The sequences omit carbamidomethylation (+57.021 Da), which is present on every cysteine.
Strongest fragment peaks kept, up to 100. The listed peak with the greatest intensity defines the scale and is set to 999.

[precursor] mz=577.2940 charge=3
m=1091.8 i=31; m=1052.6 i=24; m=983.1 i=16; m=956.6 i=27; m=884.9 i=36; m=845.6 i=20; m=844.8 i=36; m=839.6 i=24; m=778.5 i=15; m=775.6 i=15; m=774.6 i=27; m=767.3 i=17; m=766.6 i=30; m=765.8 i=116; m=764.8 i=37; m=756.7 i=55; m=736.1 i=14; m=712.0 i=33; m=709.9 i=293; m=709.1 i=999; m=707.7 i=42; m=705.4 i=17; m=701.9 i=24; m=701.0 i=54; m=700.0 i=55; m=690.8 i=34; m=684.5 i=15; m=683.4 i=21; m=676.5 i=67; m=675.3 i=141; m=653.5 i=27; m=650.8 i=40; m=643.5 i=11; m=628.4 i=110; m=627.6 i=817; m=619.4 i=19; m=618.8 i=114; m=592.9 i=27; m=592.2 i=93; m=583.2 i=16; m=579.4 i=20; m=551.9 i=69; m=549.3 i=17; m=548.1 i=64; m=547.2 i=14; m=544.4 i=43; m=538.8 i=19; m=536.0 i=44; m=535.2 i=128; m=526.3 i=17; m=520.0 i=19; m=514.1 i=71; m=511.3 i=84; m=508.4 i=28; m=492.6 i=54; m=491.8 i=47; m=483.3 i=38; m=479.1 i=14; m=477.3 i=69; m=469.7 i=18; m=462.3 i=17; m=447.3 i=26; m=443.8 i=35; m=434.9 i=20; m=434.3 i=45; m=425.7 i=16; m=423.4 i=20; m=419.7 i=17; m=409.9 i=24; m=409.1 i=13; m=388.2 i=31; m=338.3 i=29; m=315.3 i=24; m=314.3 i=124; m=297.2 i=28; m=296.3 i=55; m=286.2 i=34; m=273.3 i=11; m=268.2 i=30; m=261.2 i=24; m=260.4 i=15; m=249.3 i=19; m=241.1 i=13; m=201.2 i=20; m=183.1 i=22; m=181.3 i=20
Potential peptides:
1. (+27.99)-ATLYALSHAVNNYHK (prob. 0.85)
Modifications: formylation on the N-terminus | Theoretical neutral mass: 1728.8584 Da | Error: +1.0 ppm | Matched intensity: 56% | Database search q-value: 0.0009 | Protein: Apolipoprotein B-100 (APOB, P04114) | Organism: Homo sapiens | Neutral mass: 1728.860 Da | Residues the ladder does not order: A1-T2, H8-A9, Y13-K15
Peak labels: y12^2 = 709.1 | y11^2 = 627.6 | y5 = 675.3 | y9^2 = 535.2 | b3 = 314.3 | y13^2 = 765.8 | y11-H2O^2 or y11-NH3^2 = 618.8 | y10^2 = 592.2 | b4 = 477.3 | y5 M+1 = 676.5 | b3-H2O = 296.3 | y8^2 = 491.8 | a3 = 286.2 | y6 = 774.6 | b9 = 956.6 | y3 = 447.3 | b2-H2O = 183.1 | y6 M+1 = 775.6

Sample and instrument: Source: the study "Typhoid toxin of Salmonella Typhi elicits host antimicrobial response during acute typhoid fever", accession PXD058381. This sample is of Homo sapiens origin. Recorded for this sample: material: blood plasma, immunodepleted of 14 abundant proteins. Protease used: trypsin. Spectra were recorded on LTQ Orbitrap Elite using CID fragmentation. Fragment m/z values are accurate only to about 0.5.